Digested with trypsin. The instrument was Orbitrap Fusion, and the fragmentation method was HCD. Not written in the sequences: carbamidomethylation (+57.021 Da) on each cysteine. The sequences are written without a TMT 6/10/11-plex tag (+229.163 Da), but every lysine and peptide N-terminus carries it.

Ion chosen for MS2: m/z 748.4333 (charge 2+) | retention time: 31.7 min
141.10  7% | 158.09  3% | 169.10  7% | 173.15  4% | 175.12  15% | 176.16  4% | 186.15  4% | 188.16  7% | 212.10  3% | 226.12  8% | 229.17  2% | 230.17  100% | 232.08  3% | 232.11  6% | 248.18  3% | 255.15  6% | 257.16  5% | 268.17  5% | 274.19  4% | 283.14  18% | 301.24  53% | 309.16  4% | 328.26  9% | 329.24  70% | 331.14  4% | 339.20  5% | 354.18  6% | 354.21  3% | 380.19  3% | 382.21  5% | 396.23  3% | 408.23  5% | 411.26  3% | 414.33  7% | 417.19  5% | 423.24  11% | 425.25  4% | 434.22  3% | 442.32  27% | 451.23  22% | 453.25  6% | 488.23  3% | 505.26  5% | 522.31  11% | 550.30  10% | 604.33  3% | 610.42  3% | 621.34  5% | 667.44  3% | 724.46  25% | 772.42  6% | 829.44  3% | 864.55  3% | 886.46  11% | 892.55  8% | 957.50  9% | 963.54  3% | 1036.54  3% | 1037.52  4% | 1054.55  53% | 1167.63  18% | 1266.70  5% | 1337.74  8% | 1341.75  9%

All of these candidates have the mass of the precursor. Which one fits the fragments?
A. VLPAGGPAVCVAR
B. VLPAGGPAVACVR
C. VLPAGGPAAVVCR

Option B, VLPAGGPAVACVR. Matched b and y ions stand at 15 for A, 17 for B and 15 for C.

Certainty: 99%
Peak identities:
175.12  y1
274.19  y2
434.22  y3
505.26  y4
604.33  y5
772.42  y7
829.44  y8
886.46  y9
957.50  y10
1054.55  y11
1167.63  y12
329.24  b1
442.32  b2
610.42  b4
667.44  b5
724.46  b6
892.55  b8
158.09  y1-NH3
257.16  y2-NH3
417.19  y3-NH3
488.23  y4-NH3
1037.52  y11-NH3
301.24  a1
414.33  a2
864.55  a8
141.10  int. PA-CO
169.10  int. PA
212.10  int. GGP
226.12  int. PAG
232.08  int. AC
268.17  int. PAV
283.14  int. PAGG
331.14  int. VAC
339.20  int. LPAG
380.19  int. PAGGP
451.23  int. PAGGPA
230.17  whole tag